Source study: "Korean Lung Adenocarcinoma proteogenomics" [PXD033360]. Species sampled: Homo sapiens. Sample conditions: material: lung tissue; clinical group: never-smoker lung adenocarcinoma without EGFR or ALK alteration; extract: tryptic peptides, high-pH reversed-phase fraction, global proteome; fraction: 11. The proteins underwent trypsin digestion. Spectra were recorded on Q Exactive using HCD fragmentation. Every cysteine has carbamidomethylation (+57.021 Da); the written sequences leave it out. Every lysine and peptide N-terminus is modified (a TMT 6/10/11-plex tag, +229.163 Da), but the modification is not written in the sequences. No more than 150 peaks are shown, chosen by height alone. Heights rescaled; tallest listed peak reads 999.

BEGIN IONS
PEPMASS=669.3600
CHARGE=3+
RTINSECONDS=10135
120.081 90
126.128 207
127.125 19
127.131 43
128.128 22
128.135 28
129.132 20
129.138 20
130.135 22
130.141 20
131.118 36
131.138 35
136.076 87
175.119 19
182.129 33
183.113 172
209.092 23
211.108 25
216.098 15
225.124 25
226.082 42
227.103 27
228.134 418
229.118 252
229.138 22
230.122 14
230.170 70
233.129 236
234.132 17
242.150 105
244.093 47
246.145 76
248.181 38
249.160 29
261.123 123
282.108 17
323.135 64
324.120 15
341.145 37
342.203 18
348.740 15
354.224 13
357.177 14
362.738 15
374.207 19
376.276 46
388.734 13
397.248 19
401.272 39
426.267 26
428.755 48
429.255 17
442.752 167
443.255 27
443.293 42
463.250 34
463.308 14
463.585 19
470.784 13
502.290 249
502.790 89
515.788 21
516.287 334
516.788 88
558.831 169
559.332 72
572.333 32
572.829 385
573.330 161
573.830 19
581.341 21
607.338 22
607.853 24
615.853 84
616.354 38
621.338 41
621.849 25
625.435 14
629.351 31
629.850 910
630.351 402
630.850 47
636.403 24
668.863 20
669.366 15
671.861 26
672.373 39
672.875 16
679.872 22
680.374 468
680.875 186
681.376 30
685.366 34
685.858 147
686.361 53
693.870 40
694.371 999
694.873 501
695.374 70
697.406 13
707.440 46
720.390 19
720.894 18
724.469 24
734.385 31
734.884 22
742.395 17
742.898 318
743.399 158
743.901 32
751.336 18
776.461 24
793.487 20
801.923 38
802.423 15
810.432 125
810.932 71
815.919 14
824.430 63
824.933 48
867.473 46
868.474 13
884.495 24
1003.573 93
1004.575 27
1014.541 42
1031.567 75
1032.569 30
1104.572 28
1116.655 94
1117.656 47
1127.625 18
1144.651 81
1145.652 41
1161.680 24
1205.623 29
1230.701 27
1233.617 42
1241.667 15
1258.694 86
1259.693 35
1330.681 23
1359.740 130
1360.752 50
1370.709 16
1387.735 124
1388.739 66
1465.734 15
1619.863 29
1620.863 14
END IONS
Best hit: GRPLACFLNEPYLQV - very strong
Monoisotopic mass: 2005.0658 Da
Precursor error: -3.8 ppm
Share of listed intensity explained: 75%
Cleavages seen: 10 of 14
Precursor neutral mass: 2005.058 Da
Specificity: one end was not made by the enzyme
Ions assigned: b10 2+ (694.371); b9 2+ (629.850); b10 2+ isotope (694.873); y2-H2O (228.134); b9 2+ isotope (630.351); b8 2+ (572.829); b7 2+ (516.287); b11 2+ (742.898); y2-NH3 (229.118); int(PY-CO) (233.129); reporter ion (126.128); b6 2+ (442.752); b8 2+ isotope (573.330); b11 2+ isotope (743.399); b10-NH3 2+ (685.858); a10 (1359.740); b10 (1387.735); int(PY) (261.123); int(LQ) (242.150); a8 (1116.655); a7 (1003.573); immonium F (120.081); b7 2+ isotope (516.788); immonium Y (136.076); b9 (1258.694); b8 (1144.651); y2 (246.145); b7 (1031.567); cleaved tag (230.170); b10 2+ 2nd isotope (695.374); b10 isotope (1388.739); int(NEP-H2O) (323.135); b12 2+ (824.430); b10-NH3 2+ isotope (686.361); a10 isotope (1360.752); b12 2+ isotope (824.933); b9 2+ 2nd isotope (630.850); int(NE) (244.093); a8 isotope (1117.656); b6-NH3 (867.473); b5-NH3 (707.440); reporter ion (127.131); b2 (443.293); int(NE-H2O) (226.082); b7-NH3 (1014.541); b9-NH3 2+ (621.338); b8 isotope (1145.652); int(NEP) (341.145); reporter ion (131.138); b9 isotope (1259.693); b10-H2O 2+ (685.366); b11 2+ 2nd isotope (743.901); b11-NH3 2+ (734.385); b7 isotope (1032.569); reporter ion (128.135); y9-H2O (1104.572); a7 isotope (1004.575); int(EP) (227.103); b6 2+ isotope (443.255); a9 (1230.701); b2-NH3 (426.267); b4-NH3 (636.403); b6 (884.495); b5 (724.469); int(EP-H2O) (209.092); b11-NH3 2+ isotope (734.884); reporter ion (130.135); reporter ion (128.128); y2-H2O isotope (229.138); reporter ion (129.138); reporter ion (129.132); reporter ion (130.141); int(PYL) (374.207); reporter ion (127.125); b8 2+ 2nd isotope (573.830); b8-NH3 (1127.625); y3-NH3 (342.203); int(PY-CO) isotope (234.132); b10-NH3 (1370.709); b5 2+ (362.738); int(NE-CO) (216.098); b9-NH3 (1241.667); p 3+ (669.366); b12-NH3 2+ (815.919); y2-NH3 isotope (230.122); int(LNE) (357.177); b5-NH3 2+ (354.224); b6-NH3 isotope (868.474)